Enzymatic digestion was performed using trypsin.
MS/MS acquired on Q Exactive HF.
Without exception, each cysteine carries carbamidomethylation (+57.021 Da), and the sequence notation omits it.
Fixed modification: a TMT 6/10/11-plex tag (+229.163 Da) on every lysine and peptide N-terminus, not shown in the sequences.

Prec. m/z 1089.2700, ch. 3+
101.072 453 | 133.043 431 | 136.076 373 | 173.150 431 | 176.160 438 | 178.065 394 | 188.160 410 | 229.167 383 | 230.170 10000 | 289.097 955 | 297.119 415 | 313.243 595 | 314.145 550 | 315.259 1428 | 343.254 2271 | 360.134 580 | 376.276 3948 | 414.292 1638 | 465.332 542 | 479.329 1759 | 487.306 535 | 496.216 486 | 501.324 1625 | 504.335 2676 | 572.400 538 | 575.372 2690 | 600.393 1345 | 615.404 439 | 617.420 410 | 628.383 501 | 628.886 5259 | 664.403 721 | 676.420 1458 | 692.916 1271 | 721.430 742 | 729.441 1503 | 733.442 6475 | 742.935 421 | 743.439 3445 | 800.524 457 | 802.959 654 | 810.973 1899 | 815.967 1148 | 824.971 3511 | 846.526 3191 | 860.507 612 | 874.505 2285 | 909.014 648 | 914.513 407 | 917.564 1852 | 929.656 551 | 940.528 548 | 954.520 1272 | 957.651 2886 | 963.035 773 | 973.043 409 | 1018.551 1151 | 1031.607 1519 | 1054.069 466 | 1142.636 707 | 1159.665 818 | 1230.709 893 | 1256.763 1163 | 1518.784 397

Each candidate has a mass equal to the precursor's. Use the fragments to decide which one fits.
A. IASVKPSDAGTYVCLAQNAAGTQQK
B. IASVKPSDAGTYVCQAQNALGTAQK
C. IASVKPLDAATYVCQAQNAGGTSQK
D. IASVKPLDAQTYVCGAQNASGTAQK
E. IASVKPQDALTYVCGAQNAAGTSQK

Selected: B, IASVKPSDAGTYVCQAQNALGTAQK.

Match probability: 99%
Assigned peaks:
- Imm-Q, 101.072
- Imm-C(cam), 133.043
- Imm-Y, 136.076
- tag ion, 230.170
- internal CQ, 289.097
- internal AQN, 314.145
- a1, 315.259
- b1, 343.254
- internal CQA, 360.134
- y1, 376.276
- b2, 414.292
- b5++, 479.329
- y2-NH3, 487.306
- b3, 501.324
- y2, 504.335
- a4, 572.400
- y3, 575.372
- b4, 600.393
- internal ASVK, 615.404
- b8++, 628.886
- b9++, 664.403
- y4, 676.420
- b10++, 692.916
- y5, 733.442
- b11++, 743.439
- b12-H2O++, 815.967
- b12++, 824.971
- y6, 846.526
- b13++, 874.505
- y7, 917.564
- a5, 929.656
- b14++, 954.520
- b5, 957.651
- b15++, 1018.551
- y8, 1031.607
- b16++, 1054.069
- y9-NH3, 1142.636
- y9, 1159.665
- y10, 1230.709
- b8, 1256.763
- y12, 1518.784